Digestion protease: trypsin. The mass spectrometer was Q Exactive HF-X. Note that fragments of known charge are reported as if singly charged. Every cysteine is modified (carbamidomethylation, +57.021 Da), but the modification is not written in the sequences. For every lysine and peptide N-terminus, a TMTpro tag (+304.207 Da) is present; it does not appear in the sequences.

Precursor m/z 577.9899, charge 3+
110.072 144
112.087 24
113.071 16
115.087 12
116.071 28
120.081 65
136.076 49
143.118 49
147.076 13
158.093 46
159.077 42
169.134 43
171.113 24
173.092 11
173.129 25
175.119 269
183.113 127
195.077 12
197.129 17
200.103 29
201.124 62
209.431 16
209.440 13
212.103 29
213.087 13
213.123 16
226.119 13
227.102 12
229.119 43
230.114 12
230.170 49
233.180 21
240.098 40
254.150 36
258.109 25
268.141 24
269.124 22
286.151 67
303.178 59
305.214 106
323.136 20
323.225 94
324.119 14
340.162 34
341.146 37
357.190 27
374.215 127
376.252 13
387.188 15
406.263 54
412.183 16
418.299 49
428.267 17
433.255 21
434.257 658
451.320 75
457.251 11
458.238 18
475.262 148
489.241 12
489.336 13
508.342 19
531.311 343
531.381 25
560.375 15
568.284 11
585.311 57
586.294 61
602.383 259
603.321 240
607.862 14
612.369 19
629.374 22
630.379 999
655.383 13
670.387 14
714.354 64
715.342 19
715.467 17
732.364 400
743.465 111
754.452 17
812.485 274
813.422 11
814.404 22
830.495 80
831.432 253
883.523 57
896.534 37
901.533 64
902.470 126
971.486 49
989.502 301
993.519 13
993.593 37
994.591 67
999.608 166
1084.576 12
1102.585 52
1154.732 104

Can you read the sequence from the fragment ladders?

With a charge of 3+, the precursor at m/z 577.9899 amounts to 1730.948 Da as a neutral molecule.

We read the y series from the C-terminus, starting from water plus a proton (19.018):
y1 175.119: +156.101 = R
y2 303.178: +128.059 = Q
y3 374.215: +71.037 = A
y4 475.262: +101.047 = T
y5 603.321: +128.059 = Q
y6 732.364: +129.043 = E
y7 831.432: +99.068 = V
y8 902.470: +71.038 = A
y9 989.502: +87.032 = S
y10 1102.585: +113.083 = L/I
Remaining mass between the last y ion and MH+: 629.37 = a gap (residues unknown)

b series, reading in from the N-terminus, initial value a proton (1.007):
b1 434.257: +433.250 = E with the terminal +304.21
b2 531.311: +97.054 = P
b3 630.379: +99.068 = V
b4 743.465: +113.086 = L/I
b5 830.495: +87.030 = S
b6 901.533: +71.038 = A

With a calculated mass of 1730.949 Da, EPVISAVEQTAQR is the matched peptide. The steps do not tell L from I, so the letters chosen there are not shown by the ladders.

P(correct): 99%
Annotation: 112.087 -> R-NH3 immonium; 143.118 -> internal-AV-CO; 158.093 -> y_1-NH3; 159.077 -> internal-SA; 169.134 -> internal-PV-CO; 171.113 -> internal-AV; 173.092 -> internal-TA; 173.129 -> internal-IS-CO; 175.119 -> y_1; 183.113 -> internal-IS-H2O; 197.129 -> internal-PV; 200.103 -> internal-AQ; 201.124 -> internal-IS; 212.103 -> internal-QT-H2O; 229.119 -> internal-VE; 230.114 -> internal-QT; 240.098 -> internal-EQ-H2O; 258.109 -> internal-EQ; 286.151 -> y_2-NH3; 303.178 -> y_2; 305.214 -> cleaved tag; 357.190 -> y_3-NH3; 374.215 -> y_3; 387.188 -> internal-SAVE; 406.263 -> a_1; 434.257 -> b_1; 457.251 -> y_4-H2O; 458.238 -> y_4-NH3; 475.262 -> y_4; 531.311 -> b_2; 585.311 -> y_5-H2O; 586.294 -> y_5-NH3; 602.383 -> a_3; 603.321 -> y_5; 612.369 -> b_3-H2O; 630.379 -> b_3; 714.354 -> y_6-H2O; 715.342 -> y_6-NH3; 715.467 -> a_4; 732.364 -> y_6; 743.465 -> b_4; 812.485 -> b_5-H2O; 813.422 -> y_7-H2O; 814.404 -> y_7-NH3; 830.495 -> b_5; 831.432 -> y_7; 883.523 -> b_6-H2O; 901.533 -> b_6; 902.470 -> y_8; 971.486 -> y_9-H2O; 989.502 -> y_9; 1084.576 -> y_10-H2O; 1102.585 -> y_10